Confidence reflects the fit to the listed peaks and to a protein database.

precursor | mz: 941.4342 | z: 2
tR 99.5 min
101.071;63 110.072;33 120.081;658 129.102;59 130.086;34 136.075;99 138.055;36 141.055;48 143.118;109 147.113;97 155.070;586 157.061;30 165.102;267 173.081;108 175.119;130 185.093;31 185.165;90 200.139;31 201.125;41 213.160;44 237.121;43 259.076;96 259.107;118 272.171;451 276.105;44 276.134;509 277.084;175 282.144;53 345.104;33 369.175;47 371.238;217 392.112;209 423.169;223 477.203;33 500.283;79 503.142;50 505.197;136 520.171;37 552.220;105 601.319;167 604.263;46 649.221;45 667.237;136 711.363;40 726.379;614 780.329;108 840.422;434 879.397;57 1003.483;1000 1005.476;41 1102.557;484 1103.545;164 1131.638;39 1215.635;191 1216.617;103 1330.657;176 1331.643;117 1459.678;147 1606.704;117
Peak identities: 101.071 is imm(Q) | 120.081 is imm(F) | 136.075 is imm(Y) | 175.119 is y1 | 185.165 is internal-LV-CO | 213.160 is internal-LV | 259.076 is internal-M[+15.9949]E-H2O | 259.107 is b2-NH3 | 272.171 is y2 | 276.134 is b2 | 277.084 is internal-M[+15.9949]E | 371.238 is y3 | 392.112 is internal-M[+15.9949]ED | 423.169 is b3 | 500.283 is y4 | 505.197 is internal-M[+15.9949]EDL | 520.171 is internal-QM[+15.9949]ED | 552.220 is b4 | 649.221 is b5-H2O | 667.237 is b5 | 726.379 is y6 | 780.329 is b6 | 840.422 is y7 | 879.397 is b7 | 1003.483 is y8 | 1102.557 is y9 | 1215.635 is y10 | 1330.657 is y11
Candidate sequences:
1. FQM[+15.9949]EDLVYNPEQ[+0.9840]VPR, 0.99
PTMs: oxidation on M3 and deamidation on Q12 | Error: -4.0 ppm | Matched intensity: 71% | Backbone bonds with an ion: 12 of 14 | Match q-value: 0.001 | Protein: Alpha-2-macroglobulin-like protein 1 (A2ML1, A8K2U0) | Species: Homo sapiens | Order not fixed by the main ion series: F1-Q2, P10-E11

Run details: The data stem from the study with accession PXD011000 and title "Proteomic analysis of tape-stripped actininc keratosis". The sample was prepared from Homo sapiens. Peptides were generated by digestion with trypsin. The fragmentation method was HCD, and the measurements were made on Q Exactive.